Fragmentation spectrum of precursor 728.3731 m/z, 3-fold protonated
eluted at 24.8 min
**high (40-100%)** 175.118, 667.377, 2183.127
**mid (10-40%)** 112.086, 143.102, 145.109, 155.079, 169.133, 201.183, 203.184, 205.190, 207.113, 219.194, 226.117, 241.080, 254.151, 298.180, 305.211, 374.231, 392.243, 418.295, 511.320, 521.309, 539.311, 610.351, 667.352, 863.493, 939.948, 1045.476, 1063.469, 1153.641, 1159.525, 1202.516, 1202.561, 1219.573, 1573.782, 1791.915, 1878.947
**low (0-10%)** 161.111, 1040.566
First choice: [+304.2054]-SFAGPVTPQEEEEFRR
Probability: 90%
Alternative assignments: none close
Modified residues: an iTRAQ 8-plex tag on the N-terminus; Molecular formula: C89[13C]7H147N26[15N]O31; Calculated monoisotopic mass: 2182.0962 Da; Precursor error: +0.6 ppm; Share of listed intensity explained: 47%; Bonds covered: 7 of 15; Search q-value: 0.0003; Protein's organism: Felis catus; Precursor neutral mass: 2182.097 Da; Residues the ladder does not order: P5-V6, P8-R15
Interpreted peaks:
- b4, 667.377
- y1, 175.118
- b3, 610.351
- y9-NH3, 1202.561
- b2, 539.311
- b1, 392.243
- y9, 1219.573
- int PQ, 226.117
- b6, 863.493
- whole tag, 305.211
- y13, 1573.782
- b2-H2O, 521.309
- a2, 511.320
- int GPV, 254.151
- imm. R-NH3, 112.086

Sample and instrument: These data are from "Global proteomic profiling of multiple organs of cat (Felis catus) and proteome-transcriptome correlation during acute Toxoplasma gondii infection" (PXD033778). Taxonomy: Felis catus. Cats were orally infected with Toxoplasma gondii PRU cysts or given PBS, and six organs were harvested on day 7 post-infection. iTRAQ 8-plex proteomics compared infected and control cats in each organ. Sample details: time: 7 days post-infection. The enzyme used for digestion was trypsin. Instrument for these spectra: TripleTOF 5600.